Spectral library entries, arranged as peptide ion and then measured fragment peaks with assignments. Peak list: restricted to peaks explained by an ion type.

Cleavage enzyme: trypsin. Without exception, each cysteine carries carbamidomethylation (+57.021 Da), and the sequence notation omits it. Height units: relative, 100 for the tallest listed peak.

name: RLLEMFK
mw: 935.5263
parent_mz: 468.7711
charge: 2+
Mz: [84.044, 84.081, 86.096, 101.107, 102.055, 104.053, 112.087, 120.081, 129.102, 130.086, 147.113, 243.134, 270.193, 276.170, 294.181, 383.277, 425.225, 484.325, 495.293, 512.319, 615.366, 643.358, 762.431, 790.424]
h: [18, 57, 87, 3, 8, 23, 2, 100, 58, 41, 56, 3, 2, 2, 15, 3, 2, 3, 3, 43, 9, 28, 19, 8]
label: ["immonium E-H2O", "immonium K-NH3", "immonium L/I", "immonium K", "immonium E", "immonium M", "immonium R-NH3", "immonium F", "y1-H2O", "y1-NH3", "y1", "int. LE", "b2", "y2-H2O", "y2", "b3", "y3", "a4", "b4-NH3", "b4", "a5", "b5", "a6", "b6"]
Certainty: 95%